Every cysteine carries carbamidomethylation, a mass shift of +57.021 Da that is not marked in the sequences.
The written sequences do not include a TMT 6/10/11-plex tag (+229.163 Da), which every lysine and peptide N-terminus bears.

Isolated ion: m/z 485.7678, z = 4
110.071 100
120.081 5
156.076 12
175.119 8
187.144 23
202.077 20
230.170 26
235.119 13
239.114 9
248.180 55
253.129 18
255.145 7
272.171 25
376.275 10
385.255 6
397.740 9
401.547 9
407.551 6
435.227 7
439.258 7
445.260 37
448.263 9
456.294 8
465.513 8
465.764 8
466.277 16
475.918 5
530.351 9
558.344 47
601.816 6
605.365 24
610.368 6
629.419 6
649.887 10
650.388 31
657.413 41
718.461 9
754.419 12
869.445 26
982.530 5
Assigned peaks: 110.071 imm(H), 175.119 y1, 230.170 intact tag, 239.114 int HT, 255.145 y2-NH3, 272.171 y2, 385.255 y3, 397.740 b5++, 445.260 b2, 448.263 b6++, 456.294 y4, 530.351 a3, 558.344 b3, 610.368 y6-CH4SO, 629.419 a4, 657.413 b4, 754.419 y8-CH4SO
Rank 1: SQLVHTLNGSAM[Oxidation]ALPR (0.99)
Modified residues: oxidation on M12
Molecular formula: C80[13C]4H143N24[15N]O25S
Theoretical neutral mass: 1939.0512 Da
Precursor mass error: -4.7 ppm
Explained intensity: 52%
Backbone bonds with an ion: 9 of 15
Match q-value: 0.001
Observed mass: 1939.042 Da
Stretches of unproven order: S1-Q2, L7-M12

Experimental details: Species: Chryseobacterium sp. P567. Sample conditions: strain: WX1; material: cells; time: 24 h; medium: doxycycline degradation medium. Proteins were proteolysed with trypsin. MS2 spectra: HCD, acquired on Orbitrap Exploris 480.